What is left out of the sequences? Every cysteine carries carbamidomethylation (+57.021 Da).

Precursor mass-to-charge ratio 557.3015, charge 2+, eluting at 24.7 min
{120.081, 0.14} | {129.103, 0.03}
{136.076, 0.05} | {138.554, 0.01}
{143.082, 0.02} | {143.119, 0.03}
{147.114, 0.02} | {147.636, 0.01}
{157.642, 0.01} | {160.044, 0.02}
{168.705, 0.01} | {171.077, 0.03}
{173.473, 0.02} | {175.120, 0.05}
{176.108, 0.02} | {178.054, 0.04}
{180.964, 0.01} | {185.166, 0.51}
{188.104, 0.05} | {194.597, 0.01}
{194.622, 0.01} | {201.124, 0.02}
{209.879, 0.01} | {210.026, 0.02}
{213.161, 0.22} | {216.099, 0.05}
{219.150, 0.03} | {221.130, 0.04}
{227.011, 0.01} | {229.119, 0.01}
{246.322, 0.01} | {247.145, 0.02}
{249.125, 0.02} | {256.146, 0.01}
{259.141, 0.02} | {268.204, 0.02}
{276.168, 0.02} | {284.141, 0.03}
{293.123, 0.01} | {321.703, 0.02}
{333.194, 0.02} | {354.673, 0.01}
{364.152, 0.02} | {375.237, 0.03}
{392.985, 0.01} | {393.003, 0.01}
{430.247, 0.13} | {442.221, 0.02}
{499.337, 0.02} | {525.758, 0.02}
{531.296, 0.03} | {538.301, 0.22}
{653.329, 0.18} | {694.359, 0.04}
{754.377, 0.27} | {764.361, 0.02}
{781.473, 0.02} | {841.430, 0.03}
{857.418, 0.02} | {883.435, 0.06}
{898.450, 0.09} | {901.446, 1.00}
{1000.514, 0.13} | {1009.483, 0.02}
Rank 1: IVFTDYVTR, very high
Modifications: none
Theoretical neutral mass: 1112.5866 Da
Bond coverage: 8 of 8
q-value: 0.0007
Protein: Alpha-D-GlcNAc alpha-1,2-L-rhamnosyltransferase (KsCSTR_34990, A0A6G7GTG7)
Protein positions: 251-259
Order taken from the database: none
Assigned peaks:
{120.081, 0.14} (imm(F)) | {129.103, 0.03} (?)
{136.076, 0.05} (imm(Y)) | {138.554, 0.01} (?)
{143.082, 0.02} (?) | {143.119, 0.03} (?)
{147.114, 0.02} (?) | {147.636, 0.01} (?)
{157.642, 0.01} (?) | {160.044, 0.02} (?)
{168.705, 0.01} (?) | {171.077, 0.03} (?)
{173.473, 0.02} (?) | {175.120, 0.05} (y1)
{176.108, 0.02} (?) | {178.054, 0.04} (?)
{180.964, 0.01} (?) | {185.166, 0.51} (a2)
{188.104, 0.05} (?) | {194.597, 0.01} (?)
{194.622, 0.01} (?) | {201.124, 0.02} (int(VT))
{209.879, 0.01} (?) | {210.026, 0.02} (?)
{213.161, 0.22} (b2) | {216.099, 0.05} (?)
{219.150, 0.03} (int(VF-CO)) | {221.130, 0.04} (int(FT-CO))
{227.011, 0.01} (?) | {229.119, 0.01} (?)
{246.322, 0.01} (?) | {247.145, 0.02} (int(VF))
{249.125, 0.02} (int(FT)) | {256.146, 0.01} (?)
{259.141, 0.02} (y2-NH3) | {268.204, 0.02} (?)
{276.168, 0.02} (y2) | {284.141, 0.03} (?)
{293.123, 0.01} (?) | {321.703, 0.02} (?)
{333.194, 0.02} (?) | {354.673, 0.01} (?)
{364.152, 0.02} (int(FTD)) | {375.237, 0.03} (y3)
{392.985, 0.01} (?) | {393.003, 0.01} (?)
{430.247, 0.13} (?) | {442.221, 0.02} (y7-H2O^2)
{499.337, 0.02} (?) | {525.758, 0.02} (?)
{531.296, 0.03} (?) | {538.301, 0.22} (y4)
{653.329, 0.18} (y5) | {694.359, 0.04} (?)
{754.377, 0.27} (y6) | {764.361, 0.02} (?)
{781.473, 0.02} (?) | {841.430, 0.03} (?)
{857.418, 0.02} (?) | {883.435, 0.06} (y7-H2O)
{898.450, 0.09} (?) | {901.446, 1.00} (y7)
{1000.514, 0.13} (y8) | {1009.483, 0.02} (?)

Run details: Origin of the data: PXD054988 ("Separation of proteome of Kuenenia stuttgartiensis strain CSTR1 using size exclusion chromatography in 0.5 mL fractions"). organism=Candidatus Kuenenia stuttgartensis. French press lysis, SEC (Superdex 200, 100 mM ammonium bicarbonate), GAPDH internal standard, DTT/IAA, trypsin digestion, C18 desalting, nano-LC-MS/MS on Orbitrap Fusion, 60 min gradient. Conditions of this sample: run type: fraction series; strain: CSTR1; material: cell extract; extract: size exclusion fraction F4 (0.5 mL); fraction: F4. Proteins were digested with trypsin. Instrument: Orbitrap Fusion, HCD.